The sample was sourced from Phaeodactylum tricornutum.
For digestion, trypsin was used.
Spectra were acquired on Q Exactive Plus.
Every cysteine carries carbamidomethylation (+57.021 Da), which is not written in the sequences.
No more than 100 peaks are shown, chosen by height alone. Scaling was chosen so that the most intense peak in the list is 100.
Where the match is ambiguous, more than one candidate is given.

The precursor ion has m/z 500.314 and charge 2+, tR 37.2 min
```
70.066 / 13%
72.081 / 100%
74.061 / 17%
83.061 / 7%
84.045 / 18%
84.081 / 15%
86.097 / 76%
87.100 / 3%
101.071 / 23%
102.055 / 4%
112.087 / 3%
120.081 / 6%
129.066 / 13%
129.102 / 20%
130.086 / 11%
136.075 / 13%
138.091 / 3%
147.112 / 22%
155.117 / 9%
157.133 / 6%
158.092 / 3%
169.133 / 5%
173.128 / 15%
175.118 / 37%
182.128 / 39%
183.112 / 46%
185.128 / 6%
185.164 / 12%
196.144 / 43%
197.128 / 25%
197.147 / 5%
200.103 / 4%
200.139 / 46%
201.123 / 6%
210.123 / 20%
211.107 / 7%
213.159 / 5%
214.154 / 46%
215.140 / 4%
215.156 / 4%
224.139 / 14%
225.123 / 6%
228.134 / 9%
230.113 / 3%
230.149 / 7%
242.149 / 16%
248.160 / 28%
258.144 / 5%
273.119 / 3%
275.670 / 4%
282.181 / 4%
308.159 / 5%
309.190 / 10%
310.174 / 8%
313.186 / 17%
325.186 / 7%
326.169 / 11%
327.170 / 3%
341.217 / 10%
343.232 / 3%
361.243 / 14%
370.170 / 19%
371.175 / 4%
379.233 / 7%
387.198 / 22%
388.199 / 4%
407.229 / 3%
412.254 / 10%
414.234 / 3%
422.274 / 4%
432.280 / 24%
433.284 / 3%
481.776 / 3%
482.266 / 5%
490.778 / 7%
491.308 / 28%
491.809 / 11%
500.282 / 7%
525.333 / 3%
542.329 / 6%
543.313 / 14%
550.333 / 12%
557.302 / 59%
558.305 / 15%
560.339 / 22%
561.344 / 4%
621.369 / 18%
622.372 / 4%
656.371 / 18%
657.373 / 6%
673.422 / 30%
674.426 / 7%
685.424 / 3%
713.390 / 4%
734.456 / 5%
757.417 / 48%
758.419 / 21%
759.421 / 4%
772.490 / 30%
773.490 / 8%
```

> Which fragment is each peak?
y1 +K	147.112
y2 +T	248.160
y3 +L	361.243
y4 +A	432.280
y5 +Q	560.339
y6 +L	673.422
y7 +V	772.490
b2 +QV	228.134
y1-H2O	129.102
y1-NH3	130.086
y2-H2O	230.149
y3-H2O	343.232
y5-H2O	542.329
y5-NH3	543.313
b2-H2O	210.123
b2-NH3	211.107
b3-H2O	309.190
b3-NH3	310.174
b4-H2O	422.274
b5-H2O	550.333
b6-H2O	621.369
b7-H2O	734.456
a1	101.071
a2	200.139
precursor-H2O++	491.308
int AL-CO	157.133
int AL	185.128
int VL-CO	185.164
int LT-H2O	197.128
int QA	200.103
int VL	213.159
int LT	215.140
int LQA	313.186
int VLQ	341.217
int VLQA	412.254
int QALT	414.234
Imm-V	72.081
Imm-T	74.061
Imm-Q-NH3	84.045
Imm-K-NH3	84.081
Imm-L/I	86.097
Imm-L/I 13C	87.100
y4 13C	433.284
precursor-H2O++ 13C	491.809
y5 13C	561.344
b6-H2O 13C	622.372
y6 13C	674.426
y7 13C	773.490

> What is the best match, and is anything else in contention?
QVVLQALTK
Confidence: 0.99
Further peaks fit a co-eluting peptide: QITVGLPDR, 2+, precursor 499.79. Ions: y1 175.118, b2 242.149, y3 387.198, y4 500.282, y5 557.302, y6 656.371, y7 757.417